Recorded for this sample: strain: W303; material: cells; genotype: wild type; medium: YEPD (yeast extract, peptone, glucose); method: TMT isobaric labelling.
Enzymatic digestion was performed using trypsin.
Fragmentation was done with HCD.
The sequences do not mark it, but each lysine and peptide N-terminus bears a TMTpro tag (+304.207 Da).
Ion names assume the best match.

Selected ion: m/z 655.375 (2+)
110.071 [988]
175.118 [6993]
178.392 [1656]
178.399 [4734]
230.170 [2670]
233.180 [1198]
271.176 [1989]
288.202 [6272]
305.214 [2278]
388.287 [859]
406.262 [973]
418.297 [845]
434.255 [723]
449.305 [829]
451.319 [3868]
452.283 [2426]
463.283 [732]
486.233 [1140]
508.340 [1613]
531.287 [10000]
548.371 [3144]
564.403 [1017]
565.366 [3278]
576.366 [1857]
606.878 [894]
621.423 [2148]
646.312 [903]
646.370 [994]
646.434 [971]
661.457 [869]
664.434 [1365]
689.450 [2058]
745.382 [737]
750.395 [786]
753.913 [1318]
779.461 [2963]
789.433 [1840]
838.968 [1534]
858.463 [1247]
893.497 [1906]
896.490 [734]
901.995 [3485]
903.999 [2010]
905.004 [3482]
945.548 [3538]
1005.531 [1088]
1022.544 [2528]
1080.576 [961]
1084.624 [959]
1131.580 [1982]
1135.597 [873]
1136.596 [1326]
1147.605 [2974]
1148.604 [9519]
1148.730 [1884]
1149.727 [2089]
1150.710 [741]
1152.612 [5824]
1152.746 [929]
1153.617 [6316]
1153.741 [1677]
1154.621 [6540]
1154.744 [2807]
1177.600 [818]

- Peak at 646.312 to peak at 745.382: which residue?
  The step is 99.070; valine (V) has residue mass 99.068 and matches it.

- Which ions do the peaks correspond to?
  175.118 y1, 288.202 y2, 531.287 y4, 646.312 y5, 745.382 y6, 858.463 y7, 452.283 b1, 565.366 b2, 664.434 b3, 779.461 b4, 893.497 b5, 1022.544 b6, 271.176 y2-NH3, 646.370 parent-H2O++, 305.214 cleaved tag

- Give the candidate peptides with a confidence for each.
  FIVDNELR
Chance of being right: 0.99
Other candidates: nothing close

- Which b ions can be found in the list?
  b1, b2, b3, b4, b5 and b6.

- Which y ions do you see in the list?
  y1, y2, y4, y5, y6 and y7.

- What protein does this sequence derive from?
  SNF1 protein kinase subunit beta-2 (SIP2, P34164), residues 217 to 224 (not unique: other genes encoding it, 1).